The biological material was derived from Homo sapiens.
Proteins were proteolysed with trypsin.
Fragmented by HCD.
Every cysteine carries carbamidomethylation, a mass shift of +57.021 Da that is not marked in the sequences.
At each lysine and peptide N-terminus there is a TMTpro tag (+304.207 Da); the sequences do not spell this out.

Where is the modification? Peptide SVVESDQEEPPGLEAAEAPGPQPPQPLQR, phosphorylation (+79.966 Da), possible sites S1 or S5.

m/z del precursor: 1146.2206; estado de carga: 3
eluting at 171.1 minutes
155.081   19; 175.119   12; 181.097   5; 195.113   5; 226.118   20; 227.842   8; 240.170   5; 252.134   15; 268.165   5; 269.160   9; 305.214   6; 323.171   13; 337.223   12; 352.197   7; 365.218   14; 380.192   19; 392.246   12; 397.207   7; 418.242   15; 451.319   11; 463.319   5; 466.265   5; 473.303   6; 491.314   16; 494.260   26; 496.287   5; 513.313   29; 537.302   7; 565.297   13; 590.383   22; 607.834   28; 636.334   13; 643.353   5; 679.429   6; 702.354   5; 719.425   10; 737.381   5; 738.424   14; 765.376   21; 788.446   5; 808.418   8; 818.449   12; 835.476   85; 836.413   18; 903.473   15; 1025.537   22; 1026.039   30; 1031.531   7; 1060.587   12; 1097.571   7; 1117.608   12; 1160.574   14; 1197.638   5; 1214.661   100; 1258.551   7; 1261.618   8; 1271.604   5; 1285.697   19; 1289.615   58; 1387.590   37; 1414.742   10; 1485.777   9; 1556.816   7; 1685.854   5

The answer is S5, corresponding to SVVES[Phospho]DQEEPPGLEAAEAPGPQPPQPLQR. Agreement with b(1) at 392.246, b(2) at 491.314 and b(3) at 590.383 is found for S5 but not for S1.

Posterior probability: 99%
Fragment assignments: 155.081: PG internal, 175.119: y(1), 195.113: PP internal, 226.118: PQ internal, 252.134: PPG internal, 268.165: PGL internal, 305.214: intact tag, 323.171: PQP internal, 365.218: PPGL internal, 380.192: PGPQ internal, 392.246: b(1), 397.207: PGLE internal, 418.242: y(7)^2+, 463.319: a(2), 473.303: b(2)-H2O, 491.314: b(2), 494.260: PPGLE internal, 496.287: y(4)-NH3, 513.313: y(4), 565.297: PPGLEA internal, 590.383: b(3), 607.834: y(11)^2+, 643.353: y(12)^2+, 719.425: b(4), 738.424: y(6), 788.446: b(5)-H3PO4, 818.449: y(7)-NH3, 835.476: y(7), 903.473: b(6)-H3PO4, 1025.537: y(20)^2+, 1026.039: y(20)^2+ M+1, 1031.531: b(7)-H3PO4, 1060.587: y(9), 1117.608: y(10), 1160.574: b(8)-H3PO4, 1197.638: y(11)-NH3, 1214.661: y(11), 1258.551: b(8), 1285.697: y(12), 1289.615: b(9)-H3PO4, 1387.590: b(9), 1414.742: y(13), 1485.777: y(14), 1556.816: y(15), 1685.854: y(16)